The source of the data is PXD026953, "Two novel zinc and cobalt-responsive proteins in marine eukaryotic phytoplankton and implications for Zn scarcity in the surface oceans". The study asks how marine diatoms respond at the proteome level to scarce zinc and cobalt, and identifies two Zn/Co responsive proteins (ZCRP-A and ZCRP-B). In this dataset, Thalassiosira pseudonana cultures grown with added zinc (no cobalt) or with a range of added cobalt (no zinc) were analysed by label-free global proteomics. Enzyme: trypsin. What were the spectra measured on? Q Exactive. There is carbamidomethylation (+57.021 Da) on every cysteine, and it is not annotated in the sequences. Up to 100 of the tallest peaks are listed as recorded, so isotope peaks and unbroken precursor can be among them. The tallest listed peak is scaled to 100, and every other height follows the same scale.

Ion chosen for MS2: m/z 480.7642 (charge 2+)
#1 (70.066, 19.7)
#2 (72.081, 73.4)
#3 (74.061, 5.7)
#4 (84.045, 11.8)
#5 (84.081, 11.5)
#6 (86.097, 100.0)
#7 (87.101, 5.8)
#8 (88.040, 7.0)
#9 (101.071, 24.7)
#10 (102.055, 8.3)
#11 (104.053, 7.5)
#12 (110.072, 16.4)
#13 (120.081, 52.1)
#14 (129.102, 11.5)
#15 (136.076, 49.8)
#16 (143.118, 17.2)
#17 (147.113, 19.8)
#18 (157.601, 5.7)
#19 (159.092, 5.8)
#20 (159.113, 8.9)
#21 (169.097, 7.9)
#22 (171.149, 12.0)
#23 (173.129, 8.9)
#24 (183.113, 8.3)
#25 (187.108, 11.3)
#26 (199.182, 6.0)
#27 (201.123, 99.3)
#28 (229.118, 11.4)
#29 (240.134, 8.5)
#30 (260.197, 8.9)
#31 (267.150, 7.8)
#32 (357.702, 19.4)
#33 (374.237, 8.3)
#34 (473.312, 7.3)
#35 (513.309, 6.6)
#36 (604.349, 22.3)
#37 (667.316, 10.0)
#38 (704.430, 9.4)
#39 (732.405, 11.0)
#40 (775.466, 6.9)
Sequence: DLQMVNIK (prob. 99%)
Modifications: none; Molecular formula: C41H73N11O13S; Calculated mass: 959.5110 Da; Backbone bonds with an ion: 6 of 7; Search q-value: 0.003
Explained peaks: 72.08 -> imm V | 84.05 -> imm Q-NH3 | 84.08 -> imm K-NH3 | 86.10 -> imm L/I | 87.10 -> imm L/I isotope | 88.04 -> a1 | 101.07 -> imm Q | 104.05 -> imm M | 129.10 -> y1-H2O | 147.11 -> y1 | 201.12 -> a2 | 229.12 -> b2 | 260.20 -> y2 | 374.24 -> y3 | 473.31 -> y4 | 604.35 -> y5 | 732.41 -> y6